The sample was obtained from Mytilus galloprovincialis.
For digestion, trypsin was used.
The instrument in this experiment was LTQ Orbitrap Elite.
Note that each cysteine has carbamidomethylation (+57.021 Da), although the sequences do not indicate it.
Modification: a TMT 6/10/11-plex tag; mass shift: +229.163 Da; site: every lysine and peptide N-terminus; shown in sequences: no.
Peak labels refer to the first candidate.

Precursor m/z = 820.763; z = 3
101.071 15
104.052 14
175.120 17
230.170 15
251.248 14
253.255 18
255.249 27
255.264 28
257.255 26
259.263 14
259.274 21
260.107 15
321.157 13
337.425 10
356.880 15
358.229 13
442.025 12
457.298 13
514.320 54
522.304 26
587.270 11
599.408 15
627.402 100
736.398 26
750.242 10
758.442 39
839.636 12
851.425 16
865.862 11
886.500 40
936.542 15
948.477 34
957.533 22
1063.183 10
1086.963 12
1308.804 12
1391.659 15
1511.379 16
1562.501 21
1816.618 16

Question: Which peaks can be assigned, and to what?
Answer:
101.071: Q immonium
104.052: M immonium
175.120: y1
230.170: tag ion
260.107: internal-MQ
321.157: y2-NH3
358.229: b1
457.298: b2
514.320: b3
522.304: y4
599.408: a4
627.402: b4
736.398: y6
758.442: b5
851.425: y7
886.500: b6
948.477: y8
957.533: b7

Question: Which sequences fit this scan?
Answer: QVGIMQALANEQPDVDAIYR (99%)